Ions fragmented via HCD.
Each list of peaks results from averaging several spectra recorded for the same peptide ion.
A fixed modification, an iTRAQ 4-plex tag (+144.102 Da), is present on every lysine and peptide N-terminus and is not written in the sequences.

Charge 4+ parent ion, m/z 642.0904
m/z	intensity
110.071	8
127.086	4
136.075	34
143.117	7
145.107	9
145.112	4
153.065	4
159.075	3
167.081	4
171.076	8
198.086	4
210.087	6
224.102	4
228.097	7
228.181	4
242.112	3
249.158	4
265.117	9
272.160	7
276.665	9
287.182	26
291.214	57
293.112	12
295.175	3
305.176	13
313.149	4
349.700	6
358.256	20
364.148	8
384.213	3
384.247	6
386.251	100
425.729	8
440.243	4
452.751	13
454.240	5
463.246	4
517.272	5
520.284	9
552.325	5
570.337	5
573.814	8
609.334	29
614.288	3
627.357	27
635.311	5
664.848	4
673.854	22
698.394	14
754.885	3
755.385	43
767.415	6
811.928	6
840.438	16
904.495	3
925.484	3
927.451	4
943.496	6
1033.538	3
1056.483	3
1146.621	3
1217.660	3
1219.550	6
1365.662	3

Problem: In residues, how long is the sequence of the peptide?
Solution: Residue count: 22.

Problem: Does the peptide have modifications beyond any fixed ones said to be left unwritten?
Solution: None to report.

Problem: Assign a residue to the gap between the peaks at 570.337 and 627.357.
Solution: The distance between the peaks is 57.020, which fits the residue mass of glycine (G), 57.021.

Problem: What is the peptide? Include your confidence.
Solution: AAVPSGASTGIYEALELRDNDK
Confidence: almost certain, 99%

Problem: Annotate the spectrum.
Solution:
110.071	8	none
127.086	4	none
136.075	34	Imm-Y
143.117	7	none
145.107	9	cleaved tag
145.112	4	none
153.065	4	none
159.075	3	internal-AS
167.081	4	none
171.076	8	none
198.086	4	none
210.087	6	none
224.102	4	internal-PSG-18
228.097	7	none
228.181	4	none
242.112	3	internal-PSG
249.158	4	none
265.117	9	internal-YE-28
272.160	7	internal-TGI
276.665	9	none
287.182	26	b2
291.214	57	y1
293.112	12	internal-YE
295.175	3	none
305.176	13	none
313.149	4	internal-PSGA
349.700	6	none
358.256	20	a3
364.148	8	internal-YEA
384.213	3	none
384.247	6	none
386.251	100	b3
425.729	8	none
440.243	4	none
452.751	13	y6^2
454.240	5	none
463.246	4	none
517.272	5	y7^2
520.284	9	y3
552.325	5	b5-18
570.337	5	b5
573.814	8	y8^2
609.334	29	y9^2
614.288	3	none
627.357	27	b6
635.311	5	y4
664.848	4	y10-18^2
673.854	22	y10^2
698.394	14	b7
754.885	3	none
755.385	43	y11^2
767.415	6	b8-18
811.928	6	y12^2
840.438	16	y13^2
904.495	3	y6
925.484	3	b10-18
927.451	4	none
943.496	6	b10
1033.538	3	y7
1056.483	3	none
1146.621	3	y8
1217.660	3	y9
1219.550	6	none
1365.662	3	none

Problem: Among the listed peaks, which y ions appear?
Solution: y1, y3, y4, y6, y7, y8, y9, y10, y11, y12 and y13.

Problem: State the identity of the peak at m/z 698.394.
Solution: m/z 698.394 is labelled b7, which refers to the first 7 residues (AAVPSGA), charge 1+.

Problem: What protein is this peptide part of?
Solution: Enolase (ENO, Q8IJN7), residues 35 to 56.

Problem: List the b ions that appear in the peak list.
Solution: b2, b3, b5, b6, b7 and b10.